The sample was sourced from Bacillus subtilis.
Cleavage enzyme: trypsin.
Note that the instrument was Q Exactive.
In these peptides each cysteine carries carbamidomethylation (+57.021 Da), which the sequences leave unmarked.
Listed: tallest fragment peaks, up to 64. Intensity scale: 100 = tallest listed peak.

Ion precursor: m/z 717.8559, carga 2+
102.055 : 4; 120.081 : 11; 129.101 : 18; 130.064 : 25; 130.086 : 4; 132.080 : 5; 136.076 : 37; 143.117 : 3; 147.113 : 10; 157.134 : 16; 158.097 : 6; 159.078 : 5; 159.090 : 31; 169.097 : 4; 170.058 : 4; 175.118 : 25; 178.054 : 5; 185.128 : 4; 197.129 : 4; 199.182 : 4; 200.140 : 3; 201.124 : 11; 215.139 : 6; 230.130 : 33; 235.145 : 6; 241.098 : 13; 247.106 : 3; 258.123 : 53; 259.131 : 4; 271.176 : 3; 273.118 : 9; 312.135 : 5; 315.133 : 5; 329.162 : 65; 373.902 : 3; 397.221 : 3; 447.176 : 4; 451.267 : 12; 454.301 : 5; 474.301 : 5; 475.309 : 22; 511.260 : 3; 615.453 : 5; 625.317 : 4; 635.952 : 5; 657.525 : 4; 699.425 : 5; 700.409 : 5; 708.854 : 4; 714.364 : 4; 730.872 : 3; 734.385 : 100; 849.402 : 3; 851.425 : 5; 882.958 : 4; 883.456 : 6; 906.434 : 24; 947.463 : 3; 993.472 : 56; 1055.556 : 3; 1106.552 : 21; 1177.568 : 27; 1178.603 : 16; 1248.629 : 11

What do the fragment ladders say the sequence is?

Precursor: m/z 717.8559; charge: 2+; neutral mass: 1433.697 Da.

In the y series, reading runs from the C-terminus and begins at water plus a proton (19.018):
y1 175.118: +156.100 = R
y3 451.267: +276.149 = a mass that would fit L/I + Y
y(n) 734.385: +283.118 = a mass that would fit P + W
y(n) 849.402: +115.017 = D
y(n) 906.434: +57.032 = G
y(n) 993.472: +87.038 = S
y(n) 1106.552: +113.080 = L/I
y(n) 1248.629: +142.077 = perhaps A + A
From the end of the y ladder to the whole peptide (MH+): 186.08 = W

The b ladder begins at 1.007 (a proton) and is read from the N-terminus:
b2 258.123: +257.116 = a mass that would fit A + W, or E + Q
b3 329.162: +71.039 = A

Joining the ladders at b 258.123 and y 1248.629: 71.04 = A

Combined: WAALSGD<283.118><276.149>R. These steps give only the mass of each gap. Leu and Ile weigh the same, so both are written L.

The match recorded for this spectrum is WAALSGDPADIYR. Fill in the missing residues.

283.118: PAD, 283.117 by calculation
276.149: IY, 276.147 by calculation
Total: 1433.694 Da calculated, 1433.697 Da from the precursor.

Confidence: 0.99
Peak identities:
| m/z | ion |
|---|---|
| 175.118 | y1 |
| 451.267 | y3 |
| 734.385 | y6 |
| 849.402 | y7 |
| 906.434 | y8 |
| 993.472 | y9 |
| 1106.552 | y10 |
| 1177.568 | y11 |
| 1248.629 | y12 |
| 258.123 | b2 |
| 329.162 | b3 |
| 511.260 | b5-H2O |
| 230.130 | a2 |
| 708.854 | precursor-H2O^2+ |
| 157.134 | int(AL-CO) |
| 169.097 | int(PA) |
| 185.128 | int(AL) |
| 201.124 | int(LS) |
| 136.076 | imm Y |
| 159.090 | imm W |